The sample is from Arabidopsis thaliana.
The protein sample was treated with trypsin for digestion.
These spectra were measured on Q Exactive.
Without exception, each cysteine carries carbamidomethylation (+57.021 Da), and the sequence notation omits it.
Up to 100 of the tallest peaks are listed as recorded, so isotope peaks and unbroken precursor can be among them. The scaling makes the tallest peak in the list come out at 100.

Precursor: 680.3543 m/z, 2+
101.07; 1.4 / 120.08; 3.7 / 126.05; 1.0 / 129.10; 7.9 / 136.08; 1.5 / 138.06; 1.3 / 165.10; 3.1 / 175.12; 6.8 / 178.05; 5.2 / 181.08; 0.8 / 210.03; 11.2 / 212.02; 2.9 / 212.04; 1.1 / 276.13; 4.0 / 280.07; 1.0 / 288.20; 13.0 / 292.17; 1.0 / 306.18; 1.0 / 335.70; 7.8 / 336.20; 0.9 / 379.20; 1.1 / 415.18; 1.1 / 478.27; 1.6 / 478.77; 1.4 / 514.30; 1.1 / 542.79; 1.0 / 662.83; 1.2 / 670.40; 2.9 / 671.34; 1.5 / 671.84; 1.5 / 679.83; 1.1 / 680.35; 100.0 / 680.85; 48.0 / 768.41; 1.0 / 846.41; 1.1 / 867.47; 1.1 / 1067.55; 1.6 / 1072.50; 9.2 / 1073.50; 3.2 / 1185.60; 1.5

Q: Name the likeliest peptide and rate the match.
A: FQEAVDRPEIR
Conf.: 99%
Other contenders: none found

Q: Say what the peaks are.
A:
  175.12 y1 +R
  288.20 y2 +I
  514.30 y4 +PE
  670.40 y5 +R
  335.70 y5++
  478.27 y8++ +AVD
  542.79 y9++ +E
  276.13 b2 +FQ
  846.41 b7
  1072.50 b9 +PE
  1185.60 b10 +I
  768.41 y6-NH3
  867.47 y7-NH3
  1067.55 y9-NH3
  671.34 parent-H2O++
  671.84 parent-NH3++
  680.35 parent++
  415.18 int(EAVD)
  101.07 immonium Q
  120.08 immonium F
  336.20 y5++ isotope
  478.77 y8++ isotope
  680.85 parent++ isotope
  1073.50 b9 isotope

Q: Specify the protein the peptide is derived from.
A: Acetyl-coenzyme A carboxylase carboxyl transferase subunit alpha, chloroplastic (CAC3, Q9LD43), residues 566 to 576; number of other genes with the same peptide: 1.

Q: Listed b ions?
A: b2, b7, b9 and b10.

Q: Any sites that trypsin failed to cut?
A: Missed cleavages: none.

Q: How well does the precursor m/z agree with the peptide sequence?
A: The theoretical value, m/z 680.3544, yields a relative error of -0.2 ppm.